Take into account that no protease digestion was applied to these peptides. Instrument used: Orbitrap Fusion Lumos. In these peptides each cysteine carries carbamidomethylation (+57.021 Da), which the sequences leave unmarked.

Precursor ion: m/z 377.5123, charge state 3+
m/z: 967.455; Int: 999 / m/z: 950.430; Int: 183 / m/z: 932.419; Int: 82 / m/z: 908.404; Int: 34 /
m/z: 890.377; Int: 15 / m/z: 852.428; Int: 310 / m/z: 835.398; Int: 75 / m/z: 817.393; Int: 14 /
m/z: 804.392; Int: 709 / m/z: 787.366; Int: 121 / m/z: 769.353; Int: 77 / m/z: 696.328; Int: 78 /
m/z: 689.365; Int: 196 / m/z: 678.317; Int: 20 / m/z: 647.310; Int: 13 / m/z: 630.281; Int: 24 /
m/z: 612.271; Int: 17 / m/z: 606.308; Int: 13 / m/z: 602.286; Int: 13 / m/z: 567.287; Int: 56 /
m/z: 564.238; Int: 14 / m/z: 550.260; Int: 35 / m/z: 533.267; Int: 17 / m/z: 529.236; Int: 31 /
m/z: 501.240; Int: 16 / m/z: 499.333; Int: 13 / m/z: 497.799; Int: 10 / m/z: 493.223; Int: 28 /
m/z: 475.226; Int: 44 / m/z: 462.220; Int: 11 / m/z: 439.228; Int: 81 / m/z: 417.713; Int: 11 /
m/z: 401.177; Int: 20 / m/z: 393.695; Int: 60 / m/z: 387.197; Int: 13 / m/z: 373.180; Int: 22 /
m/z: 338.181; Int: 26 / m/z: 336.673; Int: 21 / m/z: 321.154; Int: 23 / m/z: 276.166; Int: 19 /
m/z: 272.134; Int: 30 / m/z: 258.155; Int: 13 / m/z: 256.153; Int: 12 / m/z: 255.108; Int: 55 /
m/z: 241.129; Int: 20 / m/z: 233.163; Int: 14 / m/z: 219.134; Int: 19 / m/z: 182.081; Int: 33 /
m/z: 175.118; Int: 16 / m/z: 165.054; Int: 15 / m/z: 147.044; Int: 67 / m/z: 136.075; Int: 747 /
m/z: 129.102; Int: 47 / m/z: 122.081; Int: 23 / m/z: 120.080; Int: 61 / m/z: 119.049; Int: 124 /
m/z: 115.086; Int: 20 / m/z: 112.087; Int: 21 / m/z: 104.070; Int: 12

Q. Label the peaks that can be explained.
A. [(182.081, "y1"), (338.181, "y2"), (439.228, "y3"), (567.287, "y4"), (696.328, "y5"), (852.428, "y6"), (967.455, "y7"), (564.238, "b4"), (475.226, "b7++"), (321.154, "y2-NH3"), (550.260, "y4-NH3"), (678.317, "y5-H2O"), (835.398, "y6-NH3"), (417.713, "y6-H2O++"), (950.430, "y7-NH3"), (932.419, "b7-NH3"), (258.155, "internal TR"), (272.134, "internal DR"), (401.177, "internal DRE"), (529.236, "internal DREQ"), (112.087, "immonium R-NH3"), (136.075, "immonium Y")]

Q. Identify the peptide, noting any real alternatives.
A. YDREQTRY
Assignment confidence: 99%